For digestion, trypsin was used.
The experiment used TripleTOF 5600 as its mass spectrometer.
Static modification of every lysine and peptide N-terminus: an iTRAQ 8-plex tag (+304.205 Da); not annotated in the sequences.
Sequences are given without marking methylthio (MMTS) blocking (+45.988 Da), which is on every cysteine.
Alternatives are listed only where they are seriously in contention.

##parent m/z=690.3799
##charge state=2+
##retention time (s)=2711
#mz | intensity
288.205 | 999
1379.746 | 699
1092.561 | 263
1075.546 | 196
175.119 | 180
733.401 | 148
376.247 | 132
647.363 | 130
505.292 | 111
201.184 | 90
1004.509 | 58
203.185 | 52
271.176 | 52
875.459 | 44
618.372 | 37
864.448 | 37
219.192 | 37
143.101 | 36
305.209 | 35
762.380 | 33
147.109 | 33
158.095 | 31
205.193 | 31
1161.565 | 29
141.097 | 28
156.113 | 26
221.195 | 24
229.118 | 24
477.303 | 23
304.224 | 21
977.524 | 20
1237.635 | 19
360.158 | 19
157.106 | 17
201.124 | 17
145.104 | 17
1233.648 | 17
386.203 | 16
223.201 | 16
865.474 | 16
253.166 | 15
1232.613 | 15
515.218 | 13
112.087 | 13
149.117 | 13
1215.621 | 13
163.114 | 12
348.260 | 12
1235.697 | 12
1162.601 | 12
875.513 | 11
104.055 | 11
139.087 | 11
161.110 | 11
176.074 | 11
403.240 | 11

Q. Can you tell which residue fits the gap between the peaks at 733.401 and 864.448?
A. The gap equals 131.047 and corresponds to methionine (M), which has a residue mass of 131.040.

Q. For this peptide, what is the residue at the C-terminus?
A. Arginine, written R.

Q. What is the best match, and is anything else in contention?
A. AEIDMLDIR (confidence 99%)

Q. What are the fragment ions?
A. 104.055 M immonium, 112.087 R-NH3 immonium, 158.095 y1-NH3, 175.119 y1, 201.124 ID-CO internal, 229.118 ID internal, 271.176 y2-NH3, 288.205 y2, 348.260 a1, 360.158 IDM internal, 376.247 b1, 386.203 y3-NH3, 477.303 a2, 505.292 b2, 618.372 b3, 647.363 y5, 733.401 b4, 762.380 y6, 864.448 b5, 875.459 y7, 977.524 b6, 1004.509 y8, 1092.561 b7, 1379.746 p

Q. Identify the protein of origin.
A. Annexin A4 (ANXA4, P09525), residues 276 to 284.

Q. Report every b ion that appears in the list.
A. b1, b2, b3, b4, b5, b6 and b7.

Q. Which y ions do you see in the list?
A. y1, y2, y5, y6, y7 and y8.

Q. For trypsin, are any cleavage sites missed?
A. Missed sites: 0.